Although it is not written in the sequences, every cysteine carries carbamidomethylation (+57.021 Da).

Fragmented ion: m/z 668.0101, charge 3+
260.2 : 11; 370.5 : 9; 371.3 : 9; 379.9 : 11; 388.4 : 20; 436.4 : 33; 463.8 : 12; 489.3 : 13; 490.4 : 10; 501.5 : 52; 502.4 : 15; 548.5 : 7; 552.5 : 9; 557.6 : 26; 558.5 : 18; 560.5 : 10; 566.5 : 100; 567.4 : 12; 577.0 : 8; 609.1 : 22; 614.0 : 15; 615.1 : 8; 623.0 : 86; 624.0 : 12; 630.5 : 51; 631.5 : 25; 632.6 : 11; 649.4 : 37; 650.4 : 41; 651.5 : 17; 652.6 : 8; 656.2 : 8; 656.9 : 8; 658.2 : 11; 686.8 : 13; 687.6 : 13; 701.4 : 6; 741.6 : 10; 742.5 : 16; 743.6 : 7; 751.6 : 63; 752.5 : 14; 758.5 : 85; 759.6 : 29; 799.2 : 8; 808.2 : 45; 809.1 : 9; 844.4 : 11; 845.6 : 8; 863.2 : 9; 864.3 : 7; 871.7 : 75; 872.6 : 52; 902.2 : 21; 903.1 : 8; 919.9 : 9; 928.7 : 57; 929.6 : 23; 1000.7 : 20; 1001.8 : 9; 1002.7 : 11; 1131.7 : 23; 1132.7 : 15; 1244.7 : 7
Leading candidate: AQKDEEK[+42.0106]MEIQEIQLK
Assignment confidence: favoured, 75%
Alternative assignments: AQK[+42.0106]DEEKMEIQEIQLK [outside chance, 10%]
Taxon: Homo sapiens
Fragment ions (best match): 260.2: y2, 388.4: y3, 501.5: y4, 630.5: y5, 758.5: y6, 379.9: y6++, 871.7: y7, 1000.7: y8, 902.2: y14++, 701.4: b6, 1002.7: b8, 1244.7: b10, 623.0: b10++, 686.8: b11++, 751.6: b12++, 808.2: b13++, 928.7: b15++, 742.5: b12-H2O++, 799.2: b13-H2O++, 863.2: b14-H2O++, 436.4: b7++ or y7++, 566.5: b9++ or y9++, 1131.7: y9 or b9, 502.4: y4 M+1, 631.5: y5 M+1, 759.6: y6 M+1, 872.6: y7 M+1, 1001.8: y8 M+1

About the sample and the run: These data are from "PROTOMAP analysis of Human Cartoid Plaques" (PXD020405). Organism(s): Homo sapiens. Recorded for this sample: material: carotid atherosclerotic plaque tissue; clinical group: carotid atherosclerosis; method: SDS-PAGE in-gel tryptic digest, label-free LC-MS/MS; fraction: gel band 14. Proteins were proteolysed with trypsin. Spectra were acquired by CID fragmentation. MS2 resolution: low (0.5 m/z tolerance).